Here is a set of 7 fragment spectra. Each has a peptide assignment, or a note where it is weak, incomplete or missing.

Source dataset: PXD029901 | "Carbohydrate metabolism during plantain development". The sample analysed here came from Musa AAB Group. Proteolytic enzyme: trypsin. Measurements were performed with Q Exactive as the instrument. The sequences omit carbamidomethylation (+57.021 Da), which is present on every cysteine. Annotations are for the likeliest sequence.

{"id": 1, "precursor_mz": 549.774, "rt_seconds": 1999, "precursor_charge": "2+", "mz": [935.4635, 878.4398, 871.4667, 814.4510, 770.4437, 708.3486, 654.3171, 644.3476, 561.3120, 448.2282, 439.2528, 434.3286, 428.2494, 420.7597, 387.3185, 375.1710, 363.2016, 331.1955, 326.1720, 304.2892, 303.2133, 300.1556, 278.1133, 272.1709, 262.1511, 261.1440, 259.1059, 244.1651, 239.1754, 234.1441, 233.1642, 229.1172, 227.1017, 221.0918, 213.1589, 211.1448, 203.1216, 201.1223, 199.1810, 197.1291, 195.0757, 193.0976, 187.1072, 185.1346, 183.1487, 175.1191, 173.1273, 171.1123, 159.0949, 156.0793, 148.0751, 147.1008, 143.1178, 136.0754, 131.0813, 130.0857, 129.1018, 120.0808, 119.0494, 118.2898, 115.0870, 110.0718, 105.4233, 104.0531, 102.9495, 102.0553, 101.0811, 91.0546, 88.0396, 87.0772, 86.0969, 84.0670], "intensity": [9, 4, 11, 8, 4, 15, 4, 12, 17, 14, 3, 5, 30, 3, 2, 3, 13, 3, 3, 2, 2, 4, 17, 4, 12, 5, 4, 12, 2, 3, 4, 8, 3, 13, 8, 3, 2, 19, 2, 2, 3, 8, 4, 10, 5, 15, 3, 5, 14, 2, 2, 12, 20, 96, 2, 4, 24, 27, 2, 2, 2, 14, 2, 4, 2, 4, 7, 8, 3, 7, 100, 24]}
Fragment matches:
y1: 175.1191
y2: 262.1511
y3: 448.2282
y4: 561.3120
y5: 708.3486
y8: 935.4635
b2: 221.0918
b3: 278.1133
y5-CH4SO: 644.3476
y7-CH4SO: 814.4510
a2: 193.0976
internal-GI-CO: 143.1178
internal-GI: 171.1123
internal-GGIM[Oxidation]: 375.1710
immonium L/I: 86.0969
immonium M: 104.0531
immonium Y: 136.0754
Sequences that fit:
#1 YGGIM[Oxidation]LWSR - favoured
#2 YGGIM[Oxidation]IWSR - outside chance
These differ only by I and L, which have the same mass.

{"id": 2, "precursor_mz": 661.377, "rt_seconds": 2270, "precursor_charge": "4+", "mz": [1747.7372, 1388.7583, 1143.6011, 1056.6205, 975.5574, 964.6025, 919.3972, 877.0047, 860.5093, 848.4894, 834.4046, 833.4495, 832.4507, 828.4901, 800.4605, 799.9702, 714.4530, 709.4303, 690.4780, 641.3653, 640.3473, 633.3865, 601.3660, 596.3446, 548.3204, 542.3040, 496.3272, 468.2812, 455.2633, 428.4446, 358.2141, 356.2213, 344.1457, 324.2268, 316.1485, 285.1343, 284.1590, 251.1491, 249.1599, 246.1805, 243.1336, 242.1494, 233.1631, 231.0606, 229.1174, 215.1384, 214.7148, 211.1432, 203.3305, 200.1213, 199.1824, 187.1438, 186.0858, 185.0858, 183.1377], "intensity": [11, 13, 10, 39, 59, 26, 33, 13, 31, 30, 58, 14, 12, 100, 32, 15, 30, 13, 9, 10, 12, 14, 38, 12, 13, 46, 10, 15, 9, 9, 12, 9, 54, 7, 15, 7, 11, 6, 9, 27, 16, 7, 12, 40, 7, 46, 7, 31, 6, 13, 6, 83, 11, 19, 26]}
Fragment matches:
y2: 246.1805
y4: 496.3272
y5: 633.3865
y7: 860.5093
y9: 1056.6205
y12: 1388.7583
y14^2+: 799.9702
y15^2+: 848.4894
y16^2+: 877.0047
b2: 215.1384
b6-H2O: 596.3446
b7-H2O: 709.4303
a2: 187.1438
internal-PLF: 358.2141
internal-PPLF: 455.2633
internal-PPLFAN: 640.3473
Sequences that fit:
#1 TIAQLSLYGPPLFANPVNIHHLVK - probable
From protein: (wild Malaysian banana) hypothetical protein (GSMUA_67980.1, A0A804I289)
Another precursor seems to contribute: DDLFNINAGIVK/2 at m/z 659.85, with b2 231.0606, b3 344.1457, y6 601.3660, y7 714.4530, y8 828.4901, y9 975.5574

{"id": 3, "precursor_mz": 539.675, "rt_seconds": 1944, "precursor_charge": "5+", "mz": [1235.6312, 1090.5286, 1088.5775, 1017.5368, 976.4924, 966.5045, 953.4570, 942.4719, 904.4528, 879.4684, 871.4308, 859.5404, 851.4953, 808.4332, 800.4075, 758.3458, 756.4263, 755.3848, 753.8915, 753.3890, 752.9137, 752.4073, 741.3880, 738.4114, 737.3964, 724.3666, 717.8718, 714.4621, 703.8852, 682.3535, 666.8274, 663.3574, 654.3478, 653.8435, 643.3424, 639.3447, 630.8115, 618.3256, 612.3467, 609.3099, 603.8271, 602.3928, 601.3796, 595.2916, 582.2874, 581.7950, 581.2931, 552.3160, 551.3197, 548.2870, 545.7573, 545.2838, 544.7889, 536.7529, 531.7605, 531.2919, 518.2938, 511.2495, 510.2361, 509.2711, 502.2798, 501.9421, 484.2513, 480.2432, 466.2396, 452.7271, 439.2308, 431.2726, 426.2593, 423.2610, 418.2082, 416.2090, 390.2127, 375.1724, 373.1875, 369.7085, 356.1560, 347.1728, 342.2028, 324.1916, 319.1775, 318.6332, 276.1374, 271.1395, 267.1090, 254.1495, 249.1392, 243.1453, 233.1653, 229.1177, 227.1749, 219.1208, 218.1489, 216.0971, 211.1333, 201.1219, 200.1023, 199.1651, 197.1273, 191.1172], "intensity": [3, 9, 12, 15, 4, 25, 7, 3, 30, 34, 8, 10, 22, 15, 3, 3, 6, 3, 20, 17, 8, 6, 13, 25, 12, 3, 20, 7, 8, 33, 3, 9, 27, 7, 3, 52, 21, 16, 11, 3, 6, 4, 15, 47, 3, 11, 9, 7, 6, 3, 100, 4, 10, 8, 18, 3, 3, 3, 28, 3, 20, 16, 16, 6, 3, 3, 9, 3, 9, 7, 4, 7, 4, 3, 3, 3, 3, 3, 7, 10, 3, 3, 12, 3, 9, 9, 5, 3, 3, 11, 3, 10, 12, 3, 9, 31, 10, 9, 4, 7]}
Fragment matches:
y2: 218.1489
y4: 484.2513
y5: 612.3467
y6: 741.3880
y7: 904.4528
y7^2+: 452.7271
y8: 1017.5368
y8^2+: 509.2711
y9: 1088.5775
y9^2+: 544.7889
y10: 1235.6312
y10^2+: 618.3256
y11^2+: 653.8435
y12^2+: 682.3535
y13^2+: 717.8718
y14^2+: 753.3890
b7^2+: 416.2090
b9^2+: 510.2361
b10^2+: 545.7573
b11^2+: 595.2916
b12^2+: 630.8115
y2-NH3: 201.1219
y4-H2O: 466.2396
y6-NH3: 724.3666
b10-H2O^2+: 536.7529
internal-AAG: 200.1023
internal-EH: 267.1090
internal-AAGA: 271.1395
internal-AGAF: 347.1728
y14^2+ M+1: 753.8915
Sequences that fit:
#1 HKEHLGEMGAVAAGAFALYEKHEAK - secure

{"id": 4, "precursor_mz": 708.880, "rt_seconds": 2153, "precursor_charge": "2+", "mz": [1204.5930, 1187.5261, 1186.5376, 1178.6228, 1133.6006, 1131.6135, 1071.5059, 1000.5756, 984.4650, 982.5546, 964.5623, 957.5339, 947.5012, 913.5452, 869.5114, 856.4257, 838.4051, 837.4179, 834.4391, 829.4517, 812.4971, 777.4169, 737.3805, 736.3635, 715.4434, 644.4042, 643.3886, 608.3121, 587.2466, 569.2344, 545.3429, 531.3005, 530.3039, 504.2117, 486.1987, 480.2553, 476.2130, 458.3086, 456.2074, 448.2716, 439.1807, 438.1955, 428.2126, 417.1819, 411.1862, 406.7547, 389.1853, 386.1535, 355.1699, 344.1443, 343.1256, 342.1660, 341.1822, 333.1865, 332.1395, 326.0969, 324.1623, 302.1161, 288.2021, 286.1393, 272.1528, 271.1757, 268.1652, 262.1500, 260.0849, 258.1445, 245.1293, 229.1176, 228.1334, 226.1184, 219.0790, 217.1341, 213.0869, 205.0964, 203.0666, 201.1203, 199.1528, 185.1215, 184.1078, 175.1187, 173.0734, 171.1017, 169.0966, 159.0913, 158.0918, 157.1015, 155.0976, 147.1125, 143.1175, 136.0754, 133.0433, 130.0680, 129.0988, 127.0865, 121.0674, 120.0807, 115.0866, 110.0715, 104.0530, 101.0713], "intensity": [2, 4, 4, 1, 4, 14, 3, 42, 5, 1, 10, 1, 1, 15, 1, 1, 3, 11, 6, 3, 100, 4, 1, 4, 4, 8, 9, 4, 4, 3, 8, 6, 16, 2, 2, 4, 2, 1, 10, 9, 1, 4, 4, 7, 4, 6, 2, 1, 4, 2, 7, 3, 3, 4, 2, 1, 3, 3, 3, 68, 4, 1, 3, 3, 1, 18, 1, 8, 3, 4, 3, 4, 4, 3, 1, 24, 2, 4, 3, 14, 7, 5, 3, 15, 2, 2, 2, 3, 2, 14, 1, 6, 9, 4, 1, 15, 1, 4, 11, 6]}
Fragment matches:
y1: 175.1187
y2: 288.2021
y4: 458.3086
y5: 545.3429
y6: 644.4042
y7: 715.4434
y8: 812.4971
y8^2+: 406.7547
y9: 913.5452
y10: 1000.5756
y11: 1131.6135
b3: 286.1393
b4: 417.1819
b5: 504.2117
y1-NH3: 158.0918
y2-NH3: 271.1757
y9-H2O^2+: 448.2716
b5-H2O: 486.1987
b6-H2O: 587.2466
a3: 258.1445
a4: 389.1853
a5: 476.2130
internal-PA: 169.0966
internal-MS: 219.0790
internal-LM: 245.1293
internal-PAV: 268.1652
immonium M: 104.0530
Sequences that fit:
#1 DGLMSTPAVSAVIR - secure

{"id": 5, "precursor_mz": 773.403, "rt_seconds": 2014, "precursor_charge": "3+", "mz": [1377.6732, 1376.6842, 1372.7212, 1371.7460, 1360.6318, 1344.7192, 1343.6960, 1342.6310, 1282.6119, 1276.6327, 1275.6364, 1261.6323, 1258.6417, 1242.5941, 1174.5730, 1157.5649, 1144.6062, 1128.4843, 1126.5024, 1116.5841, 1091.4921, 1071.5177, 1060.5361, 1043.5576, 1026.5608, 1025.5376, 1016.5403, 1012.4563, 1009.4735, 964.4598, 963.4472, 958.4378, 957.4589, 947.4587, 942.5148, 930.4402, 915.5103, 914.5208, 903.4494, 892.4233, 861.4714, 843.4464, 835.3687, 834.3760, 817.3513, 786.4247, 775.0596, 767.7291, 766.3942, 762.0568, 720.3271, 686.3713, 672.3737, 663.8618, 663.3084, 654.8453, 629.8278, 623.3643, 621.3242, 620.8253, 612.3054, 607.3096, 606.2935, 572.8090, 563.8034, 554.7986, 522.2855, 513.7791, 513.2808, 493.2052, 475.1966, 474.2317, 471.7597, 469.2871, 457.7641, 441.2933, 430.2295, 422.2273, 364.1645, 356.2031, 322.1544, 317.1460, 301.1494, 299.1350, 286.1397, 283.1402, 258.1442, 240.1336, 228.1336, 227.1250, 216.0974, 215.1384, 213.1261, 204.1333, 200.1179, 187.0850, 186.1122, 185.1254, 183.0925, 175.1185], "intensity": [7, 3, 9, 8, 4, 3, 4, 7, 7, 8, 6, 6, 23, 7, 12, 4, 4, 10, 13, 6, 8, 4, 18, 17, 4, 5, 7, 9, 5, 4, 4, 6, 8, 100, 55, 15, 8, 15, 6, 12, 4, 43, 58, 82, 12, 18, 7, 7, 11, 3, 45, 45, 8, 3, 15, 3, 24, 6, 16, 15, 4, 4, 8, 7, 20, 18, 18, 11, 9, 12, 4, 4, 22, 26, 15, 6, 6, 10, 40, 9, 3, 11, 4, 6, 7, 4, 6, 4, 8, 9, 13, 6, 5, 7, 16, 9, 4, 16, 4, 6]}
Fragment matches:
y2: 204.1333
y3: 364.1645
y4: 493.2052
y5: 606.2935
y6: 663.3084
y7: 720.3271
y8: 834.3760
y9: 947.4587
y9^2+: 474.2317
y10: 1060.5361
y11: 1174.5730
y12: 1275.6364
y13: 1376.6842
b4: 356.2031
b5: 469.2871
b7: 623.3643
b8: 786.4247
b9: 843.4464
b9^2+: 422.2273
b10: 942.5148
b10^2+: 471.7597
b11: 1043.5576
b11^2+: 522.2855
b12: 1144.6062
b12^2+: 572.8090
b13: 1258.6417
b13^2+: 629.8278
b14: 1371.7460
b14^2+: 686.3713
y4-H2O: 475.1966
y8-NH3: 817.3513
y9-NH3: 930.4402
y11-NH3: 1157.5649
b11-H2O: 1025.5376
b11-H2O^2+: 513.2808
b11-NH3^2+: 513.7791
b12-H2O^2+: 563.8034
b13-H2O^2+: 620.8253
b13-NH3^2+: 621.3242
a5: 441.2933
a10: 914.5208
parent-NH3^3+: 767.7291
internal-TN: 216.0974
internal-NI: 228.1336
internal-GVT-H2O: 240.1336
internal-GVT: 258.1442
internal-TTN-H2O: 299.1350
internal-TTN: 317.1460
internal-TTNI: 430.2295
y12 M+1: 1276.6327
Sequences that fit:
#1 AAGRLPGYGVTTNIINGGLECGK - secure
From protein: chitinase (GSMUA_190570.1, A0A804IH58)

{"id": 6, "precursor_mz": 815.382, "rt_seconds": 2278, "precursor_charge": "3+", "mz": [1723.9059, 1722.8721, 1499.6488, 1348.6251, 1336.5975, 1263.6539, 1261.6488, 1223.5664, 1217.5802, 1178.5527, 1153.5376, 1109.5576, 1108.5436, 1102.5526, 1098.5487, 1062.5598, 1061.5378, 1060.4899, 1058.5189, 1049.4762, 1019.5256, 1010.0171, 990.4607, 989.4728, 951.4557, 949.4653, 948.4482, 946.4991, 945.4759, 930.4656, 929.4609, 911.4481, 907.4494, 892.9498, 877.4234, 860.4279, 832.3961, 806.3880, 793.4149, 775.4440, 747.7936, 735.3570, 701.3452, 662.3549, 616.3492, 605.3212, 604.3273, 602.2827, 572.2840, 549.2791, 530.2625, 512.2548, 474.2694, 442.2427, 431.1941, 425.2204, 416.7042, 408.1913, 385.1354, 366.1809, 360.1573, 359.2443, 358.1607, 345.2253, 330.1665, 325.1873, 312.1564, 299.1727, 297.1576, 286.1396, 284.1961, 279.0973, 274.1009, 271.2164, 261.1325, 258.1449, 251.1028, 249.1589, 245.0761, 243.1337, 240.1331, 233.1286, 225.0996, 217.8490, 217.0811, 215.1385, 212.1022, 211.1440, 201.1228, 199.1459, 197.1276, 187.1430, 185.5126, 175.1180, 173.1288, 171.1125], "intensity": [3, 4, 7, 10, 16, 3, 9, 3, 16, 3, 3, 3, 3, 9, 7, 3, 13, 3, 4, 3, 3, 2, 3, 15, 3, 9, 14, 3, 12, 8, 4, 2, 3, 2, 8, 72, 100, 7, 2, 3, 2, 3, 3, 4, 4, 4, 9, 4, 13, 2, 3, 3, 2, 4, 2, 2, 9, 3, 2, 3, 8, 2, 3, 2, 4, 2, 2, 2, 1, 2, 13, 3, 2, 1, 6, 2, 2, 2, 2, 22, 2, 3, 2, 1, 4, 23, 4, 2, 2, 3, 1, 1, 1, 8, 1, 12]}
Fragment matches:
y1: 175.1180
y3: 425.2204
y4: 572.2840
y5: 735.3570
y6: 832.3961
y6^2+: 416.7042
y7: 945.4759
y8: 1108.5436
y9: 1223.5664
b6: 602.2827
b7: 701.3452
b9: 929.4609
b10: 1058.5189
b12: 1336.5975
b13: 1499.6488
y3-NH3: 408.1913
y19-NH3^2+: 1178.5527
b9-H2O: 911.4481
internal-IDE: 358.1607
Sequences that fit:
#1 ASEEGKVIDEYDYLPYFYSR - secure
From protein: monodehydroascorbate reductase (NADH) (GSMUA_294110.1, A0A804HSG3)

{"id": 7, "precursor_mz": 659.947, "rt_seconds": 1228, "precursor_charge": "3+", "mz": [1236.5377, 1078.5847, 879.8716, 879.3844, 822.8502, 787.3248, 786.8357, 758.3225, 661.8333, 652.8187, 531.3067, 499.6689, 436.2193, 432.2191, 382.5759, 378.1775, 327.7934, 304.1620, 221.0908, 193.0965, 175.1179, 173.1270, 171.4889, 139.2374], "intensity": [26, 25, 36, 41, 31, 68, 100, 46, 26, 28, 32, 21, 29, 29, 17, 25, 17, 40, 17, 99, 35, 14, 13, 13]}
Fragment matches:
y1: 175.1179
y2: 304.1620
y3: 432.2191
y7^2+: 436.2193
y15^2+: 758.3225
y16^2+: 786.8357
y19^2+: 879.3844
b2: 221.0908
a2: 193.0965
Sequences that fit:
#1 GYGGAGGGGGEDGDADRPQER - probable
From protein: (wild Malaysian banana) hypothetical protein (GSMUA_174350.1, A0A804JLB9)